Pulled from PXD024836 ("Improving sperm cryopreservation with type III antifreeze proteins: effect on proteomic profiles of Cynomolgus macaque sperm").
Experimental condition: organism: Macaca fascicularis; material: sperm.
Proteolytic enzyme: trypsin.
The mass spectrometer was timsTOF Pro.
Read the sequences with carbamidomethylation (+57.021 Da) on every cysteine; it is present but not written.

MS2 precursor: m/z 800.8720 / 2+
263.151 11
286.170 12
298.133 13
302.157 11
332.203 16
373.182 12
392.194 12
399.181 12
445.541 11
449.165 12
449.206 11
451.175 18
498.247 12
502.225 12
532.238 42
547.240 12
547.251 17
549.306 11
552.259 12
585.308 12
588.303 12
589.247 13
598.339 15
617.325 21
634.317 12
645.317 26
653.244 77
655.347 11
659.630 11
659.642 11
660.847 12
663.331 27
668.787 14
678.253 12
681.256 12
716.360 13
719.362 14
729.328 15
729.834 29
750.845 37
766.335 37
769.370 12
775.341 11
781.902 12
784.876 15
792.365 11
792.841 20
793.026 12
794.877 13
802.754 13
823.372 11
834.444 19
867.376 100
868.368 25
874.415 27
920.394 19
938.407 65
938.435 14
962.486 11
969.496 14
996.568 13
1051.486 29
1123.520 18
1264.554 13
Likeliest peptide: VFTDSIATLSDEM(+15.99)R - strong
Theoretical neutral mass: 1599.7450 Da
Precursor mass error: -9.7 ppm
Share of listed intensity explained: 36%
Bond coverage: 5 of 13
Stretches of unproven order: V1-S5, S10-R14
Assignments: 867.376 is y7, 653.244 is y5, 532.238 is b5-H2O, 766.335 is y6, 1051.486 is y9, 874.415 is y8-CH4SO, 663.331 is b6, 645.317 is b6-H2O, 920.394 is y8-H2O, 938.435 is y8, 716.360 is b7-H2O, 502.225 is y4-CH4SO, 792.365 is prec-NH3++